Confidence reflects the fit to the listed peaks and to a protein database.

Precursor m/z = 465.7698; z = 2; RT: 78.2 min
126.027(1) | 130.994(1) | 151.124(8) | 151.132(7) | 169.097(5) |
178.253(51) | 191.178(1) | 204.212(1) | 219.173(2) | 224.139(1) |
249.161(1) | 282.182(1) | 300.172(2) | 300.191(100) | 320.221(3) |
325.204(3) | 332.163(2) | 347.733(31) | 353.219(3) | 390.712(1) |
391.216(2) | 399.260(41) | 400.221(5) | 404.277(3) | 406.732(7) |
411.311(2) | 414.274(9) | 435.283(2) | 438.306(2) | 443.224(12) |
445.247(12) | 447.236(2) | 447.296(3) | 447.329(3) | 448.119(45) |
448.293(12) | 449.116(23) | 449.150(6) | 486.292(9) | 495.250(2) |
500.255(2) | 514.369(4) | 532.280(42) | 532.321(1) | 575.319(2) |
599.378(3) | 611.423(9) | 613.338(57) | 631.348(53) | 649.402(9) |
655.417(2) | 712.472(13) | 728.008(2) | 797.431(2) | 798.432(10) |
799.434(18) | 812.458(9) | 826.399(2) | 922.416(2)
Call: ALM(ox)ISVPAL
Confidence in the match: firm, 99%
PTMs: oxidation on M3
Precursor error: -0.6 ppm
Share of listed intensity explained: 51%
Backbone bonds with an ion: 5 of 8
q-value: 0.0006
Protein match: Protrudin (ZFYVE27, Q5T4F4)
Protein positions: 97-105
Precursor neutral mass: 929.525 Da
Order not shown by the fragments: A1-M3, P7-A8
Fragment ions: 169.097 = PA internal, 282.182 = y3-H2O, 300.191 = y3, 332.163 = b3, 399.260 = y4, 445.247 = b4, 486.292 = y5, 532.280 = b5, 599.378 = y6, 613.338 = b6-H2O, 631.348 = b6, 799.434 = b8

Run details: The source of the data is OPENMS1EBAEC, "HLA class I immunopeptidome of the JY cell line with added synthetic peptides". This sample is of Homo sapiens origin. Sample conditions: strain: JY cell line. The experiment did not involve protease digestion of the sample. Note that fragmentation was by CID.